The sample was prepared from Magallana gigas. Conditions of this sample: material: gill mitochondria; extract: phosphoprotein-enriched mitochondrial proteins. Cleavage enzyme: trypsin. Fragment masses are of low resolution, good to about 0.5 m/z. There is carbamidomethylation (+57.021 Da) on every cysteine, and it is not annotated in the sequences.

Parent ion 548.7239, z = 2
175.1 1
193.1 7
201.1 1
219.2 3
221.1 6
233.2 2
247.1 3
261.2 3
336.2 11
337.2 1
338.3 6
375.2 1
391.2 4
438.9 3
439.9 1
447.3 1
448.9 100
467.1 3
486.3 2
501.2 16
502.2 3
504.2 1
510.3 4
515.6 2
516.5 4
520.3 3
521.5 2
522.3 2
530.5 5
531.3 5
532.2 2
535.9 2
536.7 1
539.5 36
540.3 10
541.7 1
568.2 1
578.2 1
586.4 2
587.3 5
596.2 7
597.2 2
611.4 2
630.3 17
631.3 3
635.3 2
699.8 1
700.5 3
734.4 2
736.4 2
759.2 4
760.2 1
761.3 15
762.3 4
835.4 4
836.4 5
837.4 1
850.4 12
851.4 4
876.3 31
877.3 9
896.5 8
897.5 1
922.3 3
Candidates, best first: {"GYDMEYYR": 0.99}
Modified residues: none; Theoretical neutral mass: 1095.4331 Da; Precursor mass error: +0.1 ppm; Intensity explained: 45%; Source protein: Small ribosomal subunit protein mS40 (A0A8W8KU82); Location: 183-190; Organism: Magallana gigas; Precursor neutral mass: 1095.433 Da; Order taken from the database: none
Peak identities:
175.1 1 y1
193.1 7 a2
201.1 1 ?
219.2 3 ?
221.1 6 b2
233.2 2 ?
247.1 3 ?
261.2 3 ?
336.2 11 b3
337.2 1 ?
338.3 6 y2
375.2 1 ?
391.2 4 ?
438.9 3 ?
439.9 1 ?
447.3 1 ?
448.9 100 ?
467.1 3 b4
486.3 2 ?
501.2 16 y3
502.2 3 y3 iso1
504.2 1 ?
510.3 4 ?
515.6 2 ?
516.5 4 ?
520.3 3 y7²⁺
521.5 2 ?
522.3 2 ?
530.5 5 ?
531.3 5 ?
532.2 2 ?
535.9 2 ?
536.7 1 ?
539.5 36 precursor-H2O²⁺
540.3 10 ?
541.7 1 ?
568.2 1 ?
578.2 1 ?
586.4 2 ?
587.3 5 ?
596.2 7 b5
597.2 2 b5 iso1
611.4 2 ?
630.3 17 y4
631.3 3 y4 iso1
635.3 2 ?
699.8 1 ?
700.5 3 ?
734.4 2 ?
736.4 2 ?
759.2 4 b6
760.2 1 b6 iso1
761.3 15 y5
762.3 4 y5 iso1
835.4 4 ?
836.4 5 ?
837.4 1 ?
850.4 12 ?
851.4 4 ?
876.3 31 y6
877.3 9 y6 iso1
896.5 8 ?
897.5 1 ?
922.3 3 b7